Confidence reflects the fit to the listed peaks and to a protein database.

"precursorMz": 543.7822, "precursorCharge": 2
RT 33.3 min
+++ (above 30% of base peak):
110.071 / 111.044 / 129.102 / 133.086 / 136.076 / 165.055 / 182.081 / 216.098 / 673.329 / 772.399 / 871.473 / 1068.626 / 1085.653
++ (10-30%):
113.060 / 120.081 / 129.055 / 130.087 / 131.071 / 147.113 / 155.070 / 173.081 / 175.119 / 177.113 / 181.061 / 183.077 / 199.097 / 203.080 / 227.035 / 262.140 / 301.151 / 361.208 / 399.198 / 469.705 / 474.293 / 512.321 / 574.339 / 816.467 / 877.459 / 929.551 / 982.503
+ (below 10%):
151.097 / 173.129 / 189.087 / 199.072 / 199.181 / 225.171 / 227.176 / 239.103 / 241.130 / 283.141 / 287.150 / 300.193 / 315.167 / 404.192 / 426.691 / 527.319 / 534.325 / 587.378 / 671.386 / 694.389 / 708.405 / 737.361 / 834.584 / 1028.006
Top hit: SQVVTRYAY (prob. 99%)
Mods: none | Formula: C49H75N13O15 | Matched intensity: 32% | Source protein: Ubiquitin carboxyl-terminal hydrolase 19 (USP19, O94966) | Position in protein: 1199-1207 | Protein's organism: Homo sapiens | Order not fixed by the main ion series: S1-Q2, T5-R6, Y7-A8
Fragment ions: y1 = 182.081, y5 = 673.329, y6 = 772.399, y7 = 871.473, b2 = 216.098, b3 = 315.167, b6 = 671.386, y8-NH3 = 982.503, b2-NH3 = 199.072, int VVT = 300.193, Y immonium = 136.076

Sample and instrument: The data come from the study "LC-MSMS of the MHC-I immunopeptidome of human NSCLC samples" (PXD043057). The sample was prepared from Homo sapiens. Recorded for this sample: material: lung tumor tissue; clinical group: non-small cell lung carcinoma; extract: MHC class I immunoprecipitation (W6/32), eluted peptides. The peptides went into the measurement without being digested by a protease. Instrument = orbitrap.